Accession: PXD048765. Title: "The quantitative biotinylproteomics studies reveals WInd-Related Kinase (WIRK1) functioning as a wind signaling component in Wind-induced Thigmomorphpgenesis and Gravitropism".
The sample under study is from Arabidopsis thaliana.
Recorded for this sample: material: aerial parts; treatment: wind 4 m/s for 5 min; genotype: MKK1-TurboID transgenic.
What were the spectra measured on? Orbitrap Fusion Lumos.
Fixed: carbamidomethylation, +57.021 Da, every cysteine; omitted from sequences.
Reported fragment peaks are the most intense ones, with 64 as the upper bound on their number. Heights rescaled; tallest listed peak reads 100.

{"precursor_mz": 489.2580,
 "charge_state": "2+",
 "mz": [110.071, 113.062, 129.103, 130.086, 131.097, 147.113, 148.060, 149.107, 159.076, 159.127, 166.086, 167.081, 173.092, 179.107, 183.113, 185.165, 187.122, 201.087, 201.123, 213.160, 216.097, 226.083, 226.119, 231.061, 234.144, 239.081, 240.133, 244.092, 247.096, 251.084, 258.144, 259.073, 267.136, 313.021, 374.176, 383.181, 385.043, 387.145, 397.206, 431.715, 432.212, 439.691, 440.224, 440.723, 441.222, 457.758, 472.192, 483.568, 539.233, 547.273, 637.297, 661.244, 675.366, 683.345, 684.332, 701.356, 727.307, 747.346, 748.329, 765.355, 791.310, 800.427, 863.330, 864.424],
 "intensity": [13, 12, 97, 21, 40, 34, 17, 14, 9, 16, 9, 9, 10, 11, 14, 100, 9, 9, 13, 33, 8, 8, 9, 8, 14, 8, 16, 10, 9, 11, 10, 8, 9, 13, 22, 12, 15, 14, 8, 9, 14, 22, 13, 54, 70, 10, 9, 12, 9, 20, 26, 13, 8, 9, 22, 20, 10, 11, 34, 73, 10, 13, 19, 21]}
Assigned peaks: 147.113 = y1 +K, 637.297 = y5, 765.355 = y6 +Q, 383.181 = y6^2, 864.424 = y7 +V, 213.160 = b2 +IV, 129.103 = y1-H2O, 130.086 = y1-NH3, 258.144 = y2-NH3, 701.356 = y6-CH4SO, 747.346 = y6-H2O, 748.329 = y6-NH3, 374.176 = y6-H2O^2, 800.427 = y7-CH4SO, 185.165 = a2
Call: IVQM[Oxidation]SQQK
Probability correct: 0.99
Close rivals: none close
Modifications: oxidation on M4
Matched intensity: 43%
Cleavages seen: 4 of 7
Stretches of unproven order: M4-Q7